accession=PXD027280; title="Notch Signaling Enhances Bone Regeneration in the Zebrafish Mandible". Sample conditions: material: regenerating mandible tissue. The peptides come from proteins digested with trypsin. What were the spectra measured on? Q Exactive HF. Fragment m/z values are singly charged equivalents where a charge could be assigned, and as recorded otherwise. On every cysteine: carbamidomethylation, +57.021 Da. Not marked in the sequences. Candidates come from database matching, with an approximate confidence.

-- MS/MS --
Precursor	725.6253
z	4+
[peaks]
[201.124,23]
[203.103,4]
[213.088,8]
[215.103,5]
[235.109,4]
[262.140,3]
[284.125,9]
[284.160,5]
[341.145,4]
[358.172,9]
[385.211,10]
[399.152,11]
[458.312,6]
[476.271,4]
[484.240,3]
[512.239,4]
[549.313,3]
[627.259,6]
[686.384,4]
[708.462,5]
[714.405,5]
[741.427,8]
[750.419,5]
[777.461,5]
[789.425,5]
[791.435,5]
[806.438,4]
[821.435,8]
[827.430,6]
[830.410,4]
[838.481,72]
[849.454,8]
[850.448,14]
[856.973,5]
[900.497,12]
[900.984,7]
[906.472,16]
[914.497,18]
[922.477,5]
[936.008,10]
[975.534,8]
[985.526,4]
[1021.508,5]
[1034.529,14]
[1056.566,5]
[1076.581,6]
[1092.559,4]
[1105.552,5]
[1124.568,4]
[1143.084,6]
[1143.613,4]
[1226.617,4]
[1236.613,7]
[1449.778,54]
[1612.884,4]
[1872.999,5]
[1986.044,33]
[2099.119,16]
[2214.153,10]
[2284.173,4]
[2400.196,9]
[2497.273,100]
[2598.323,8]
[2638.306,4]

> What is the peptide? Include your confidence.
#1 TVTTPDADLDASTLAHTLTHPPADAVLR	0.99

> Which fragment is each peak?
- 2497.27: y24
- 838.48: y8
- 1986.04: y19
- 201.12: b2
- 2099.12: y20
- 900.50: y17^2
- 399.15: int PDAD
- 2214.15: y21
- 936.01: y18^2
- 385.21: b4-H2O
- 2400.20: y23
- 284.13: int PDA
- 2598.32: y25
- 741.43: y7
- 821.44: y8-NH3
- 975.53: y9
- 213.09: int PD
- 1076.58: y10
- 1143.08: y22^2
- 627.26: int PDADLD
- 458.31: y4
- 856.97: y16^2
- 284.16: b3-H2O
- 714.41: y13^2
- 203.10: int TT
- 512.24: int PDADL
- 806.44: y15^2

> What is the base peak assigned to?
The peak at m/z 2497.273 is the ion y24, which here means the last 24 residues (PDADLDASTLAHTLTHPPADAVLR), charge 1+.

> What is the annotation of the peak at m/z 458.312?
The peak at m/z 458.312 is assigned to y4, which represents the last 4 residues (AVLR), charge 1+.

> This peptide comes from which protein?
Aminoacyl tRNA synthase complex-interacting multifunctional protein 2 isoform X1 (aimp2, A0A8M9PXA5), residues 40 to 67.

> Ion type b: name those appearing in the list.
b2.